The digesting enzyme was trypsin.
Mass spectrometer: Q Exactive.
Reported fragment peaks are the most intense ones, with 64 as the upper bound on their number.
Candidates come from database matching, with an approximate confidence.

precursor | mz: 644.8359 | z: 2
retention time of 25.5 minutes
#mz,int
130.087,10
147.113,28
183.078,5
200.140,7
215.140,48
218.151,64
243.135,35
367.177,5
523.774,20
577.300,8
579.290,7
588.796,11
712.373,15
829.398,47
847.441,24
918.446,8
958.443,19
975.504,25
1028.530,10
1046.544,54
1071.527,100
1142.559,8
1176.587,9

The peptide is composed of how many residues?
11 residues.

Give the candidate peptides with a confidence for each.
IEAQNRPFDAK
ID confidence: secure

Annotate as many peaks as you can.
147.113 -> y1; 218.151 -> y2; 577.300 -> y5; 847.441 -> y7; 975.504 -> y8; 1046.544 -> y9; 523.774 -> y9 2+; 243.135 -> b2; 712.373 -> b6; 1071.527 -> b9; 1142.559 -> b10; 130.087 -> y1-NH3; 200.140 -> y2-H2O; 1028.530 -> y9-H2O; 579.290 -> y10-H2O 2+; 215.140 -> a2

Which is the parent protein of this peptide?
Myosin-2 (Myh2, G3UW82), residues 25 to 35.

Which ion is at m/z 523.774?
What appears at m/z 523.774 is y9 2+, namely the last 9 residues (AQNRPFDAK), charge 2+.

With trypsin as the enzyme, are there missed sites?
There are none.